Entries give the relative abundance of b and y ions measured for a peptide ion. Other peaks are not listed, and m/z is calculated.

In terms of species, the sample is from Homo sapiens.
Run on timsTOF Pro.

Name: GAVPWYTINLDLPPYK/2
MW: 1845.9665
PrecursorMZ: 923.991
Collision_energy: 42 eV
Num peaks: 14
407.2289 85 y3+
504.2816 95 y4+
617.3657 99 y5+
674.3297 94 b6+
732.3926 65 y6+
775.3774 100 b7+
845.4767 52 y7+
888.4614 80 b8+
959.5197 74 y8+
1072.6038 80 y9+
1173.6514 54 y10+
1336.7147 95 y11+
1522.7941 48 y12+
1619.8468 46 y13+

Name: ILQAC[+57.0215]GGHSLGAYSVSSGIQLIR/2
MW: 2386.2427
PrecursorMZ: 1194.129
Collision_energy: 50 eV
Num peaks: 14
355.2340 50 b3+
401.2871 100 y3+
643.3232 30 b6+
700.3447 84 b7+
786.4832 24 y7+
837.4036 52 b8+
873.5153 42 y8+
924.4356 66 b9+
972.5837 49 y9+
1094.5411 23 b11+
1165.5782 40 b12+
1222.6790 71 y11+
1350.7375 72 y13+
1463.8217 49 y14+

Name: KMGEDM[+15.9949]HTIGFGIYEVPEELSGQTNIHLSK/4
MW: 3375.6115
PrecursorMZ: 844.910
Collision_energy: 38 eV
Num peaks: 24
234.1448 100 y2+
473.6915 48 b8++
484.2878 27 y4+
530.2335 61 b9++
558.7443 54 b10++
597.3719 37 y5+
599.3329 48 y11++
717.3312 38 b13++
776.9019 43 y14++
798.8629 32 b14++
812.4625 36 y7+
826.4361 14 y15++
863.3842 63 b15++
912.9184 63 b16++
940.5211 48 y8+
946.3757 35 b8+
997.5425 40 y9+
1057.5419 40 y19++
1084.5746 33 y10+
1159.5868 41 y21++
1190.5454 39 b21++
1197.6586 36 y11+
1216.1288 34 y22++
1552.7965 30 y14+

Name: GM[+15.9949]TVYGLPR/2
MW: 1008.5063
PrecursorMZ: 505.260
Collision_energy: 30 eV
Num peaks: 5
385.2558 33 y3+
442.2773 35 y4+
605.3406 100 y5+
704.4090 39 y6+
805.4567 60 y7+

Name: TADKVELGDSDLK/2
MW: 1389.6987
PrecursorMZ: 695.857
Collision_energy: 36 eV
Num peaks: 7
416.2140 99 b4+
515.2824 97 b5+
644.3250 39 b6+
747.3883 100 y7+
814.4305 23 b8+
876.4309 88 y8+
1131.5165 69 b11+

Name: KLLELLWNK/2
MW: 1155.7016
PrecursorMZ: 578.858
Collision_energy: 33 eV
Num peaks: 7
597.3970 14 b5+
673.4032 41 y5+
710.4811 100 b6+
802.4457 38 y6+
896.5604 14 b7+
915.5298 52 y7+
1028.6139 80 y8+

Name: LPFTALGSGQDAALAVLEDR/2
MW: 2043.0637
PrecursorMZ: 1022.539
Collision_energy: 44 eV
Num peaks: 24
290.1459 79 y2+
459.2602 46 b4+
530.2973 100 b5+
532.2725 89 y4+
631.3409 37 y5+
643.3813 62 b6+
700.4028 64 b7+
702.3781 82 y6+
787.4349 62 b8+
815.4622 95 y7+
844.4564 93 b9+
886.4993 52 y8+
957.5364 63 y9+
972.5149 44 b10+
1087.5419 9 b11+
1158.5790 40 b12+
1200.6219 43 y11+
1229.6161 40 b13+
1257.6433 47 y12+
1344.6754 63 y13+
1401.6969 63 y14+
1512.8057 37 b16+
1514.7809 45 y15+
1585.8180 7 y16+

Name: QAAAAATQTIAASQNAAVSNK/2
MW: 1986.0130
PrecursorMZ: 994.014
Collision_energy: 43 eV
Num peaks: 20
271.1401 51 b3+
348.1877 75 y3+
413.2143 50 b5+
447.2562 100 y4+
484.2514 85 b6+
518.2933 31 y5+
585.2991 42 b7+
589.3304 33 y6+
713.3577 29 b8+
814.4053 38 b9+
831.4319 33 y8+
918.4639 33 y9+
927.4894 54 b10+
989.5010 42 y10+
1060.5382 14 y11+
1069.5636 42 b12+
1173.6222 44 y12+
1274.6699 8 y13+
1503.7761 33 y15+
1645.8503 36 y17+

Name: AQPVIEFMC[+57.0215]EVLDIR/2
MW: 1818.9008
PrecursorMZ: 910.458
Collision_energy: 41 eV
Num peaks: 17
288.2030 45 y2+
297.1557 41 b3+
396.2242 39 b4+
403.2299 100 y3+
509.3082 57 b5+
516.3140 45 y4+
615.3824 74 y5+
638.3508 68 b6+
744.4250 94 y6+
785.4192 52 b7+
904.4557 88 y7+
916.4597 80 b8+
1035.4962 50 y8+
1182.5646 88 y9+
1311.6072 11 y10+
1424.6913 55 y11+
1620.8124 69 y13+